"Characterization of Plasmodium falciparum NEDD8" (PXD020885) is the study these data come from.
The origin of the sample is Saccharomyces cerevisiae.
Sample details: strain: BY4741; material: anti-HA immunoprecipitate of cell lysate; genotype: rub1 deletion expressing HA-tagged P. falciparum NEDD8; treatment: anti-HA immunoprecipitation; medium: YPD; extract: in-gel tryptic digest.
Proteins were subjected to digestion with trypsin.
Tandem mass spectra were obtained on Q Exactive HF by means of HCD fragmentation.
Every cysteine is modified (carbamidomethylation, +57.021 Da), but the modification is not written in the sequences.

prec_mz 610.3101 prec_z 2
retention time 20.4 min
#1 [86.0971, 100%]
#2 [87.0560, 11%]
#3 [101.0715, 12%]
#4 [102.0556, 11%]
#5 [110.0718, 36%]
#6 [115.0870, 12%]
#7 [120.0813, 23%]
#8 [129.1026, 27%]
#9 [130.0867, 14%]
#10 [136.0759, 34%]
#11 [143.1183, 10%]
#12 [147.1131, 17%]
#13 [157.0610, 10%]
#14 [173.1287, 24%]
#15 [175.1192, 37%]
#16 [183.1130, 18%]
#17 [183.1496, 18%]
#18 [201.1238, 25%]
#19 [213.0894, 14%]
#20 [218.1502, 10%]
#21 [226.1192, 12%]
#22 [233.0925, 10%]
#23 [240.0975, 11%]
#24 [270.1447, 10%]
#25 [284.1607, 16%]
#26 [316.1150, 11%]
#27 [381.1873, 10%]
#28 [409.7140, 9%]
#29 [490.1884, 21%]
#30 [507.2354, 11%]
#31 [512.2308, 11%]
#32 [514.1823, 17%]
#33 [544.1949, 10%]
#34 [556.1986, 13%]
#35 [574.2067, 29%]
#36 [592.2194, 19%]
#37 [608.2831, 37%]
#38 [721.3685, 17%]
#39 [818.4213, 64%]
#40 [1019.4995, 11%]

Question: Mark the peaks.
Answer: 175.1192 (y1 +R), 507.2354 (y4 +NSM), 608.2831 (y5 +T), 721.3685 (y6 +L), 818.4213 (y7 +P), 409.7140 (y7 2+), 1019.4995 (y9 +SN), 201.1238 (b2 +LS), 183.1130 (b2-H2O), 270.1447 (b3-H2O), 173.1287 (a2), 86.0971 (imm(L/I)), 87.0560 (imm(N))

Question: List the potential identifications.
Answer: LSSNPLTNSMR, probability 99%